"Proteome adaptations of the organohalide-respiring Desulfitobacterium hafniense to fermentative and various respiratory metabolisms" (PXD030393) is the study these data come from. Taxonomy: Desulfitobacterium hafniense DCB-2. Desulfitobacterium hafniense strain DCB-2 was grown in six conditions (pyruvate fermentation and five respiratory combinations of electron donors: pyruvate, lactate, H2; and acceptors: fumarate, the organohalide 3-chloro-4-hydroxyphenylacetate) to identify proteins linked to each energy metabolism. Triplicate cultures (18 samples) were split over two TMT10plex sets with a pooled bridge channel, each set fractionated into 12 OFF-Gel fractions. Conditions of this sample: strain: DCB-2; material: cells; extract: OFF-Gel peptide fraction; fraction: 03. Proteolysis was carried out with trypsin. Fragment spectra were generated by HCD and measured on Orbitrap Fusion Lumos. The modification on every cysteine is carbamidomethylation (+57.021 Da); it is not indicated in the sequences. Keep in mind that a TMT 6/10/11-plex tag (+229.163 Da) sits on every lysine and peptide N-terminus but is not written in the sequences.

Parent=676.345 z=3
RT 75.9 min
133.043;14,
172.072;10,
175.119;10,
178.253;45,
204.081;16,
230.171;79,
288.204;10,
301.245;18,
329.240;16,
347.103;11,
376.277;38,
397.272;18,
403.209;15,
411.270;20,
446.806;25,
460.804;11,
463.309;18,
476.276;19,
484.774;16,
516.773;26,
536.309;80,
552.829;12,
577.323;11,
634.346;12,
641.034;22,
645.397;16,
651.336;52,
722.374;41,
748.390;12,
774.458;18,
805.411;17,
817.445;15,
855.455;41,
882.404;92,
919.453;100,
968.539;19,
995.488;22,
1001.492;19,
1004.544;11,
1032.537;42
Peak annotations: 376.277 y1 +K, 536.309 y2 +C, 651.336 y3 +D, 722.374 y4 +A, 882.404 y5 +C, 995.488 y6 +I, 329.240 b1 +V, 476.276 b2 +M[+15.9949], 577.323 b3 +T, 634.346 b4 +G, 748.390 b5 +N, 805.411 b6 +G, 919.453 b7 +N, 1032.537 b8 +L, 855.455 b7-CH4SO, 968.539 b8-CH4SO, 301.245 a1, 1004.544 a8, 172.072 GN internal, 347.103 CAD internal, 133.043 imm. C(cam), 230.171 cleaved tag
Interpretation: VM[+15.9949]TGNGNLICADCK (very high)
Modified residues: oxidation on M2 | Formula: C77[13C]8H145N21[15N]2O27S3 | Theoretical neutral mass: 2026.0051 Da | Backbone bonds with an ion: 13 of 13 | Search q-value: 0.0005 | Source protein: Succinate--CoA ligase (ADP-forming) (Dhaf_3089, B8G051) | Position in protein: 194-207 | Observed mass: 2026.013 Da | Cleavage: one end was not made by the enzyme | Order taken from the database: none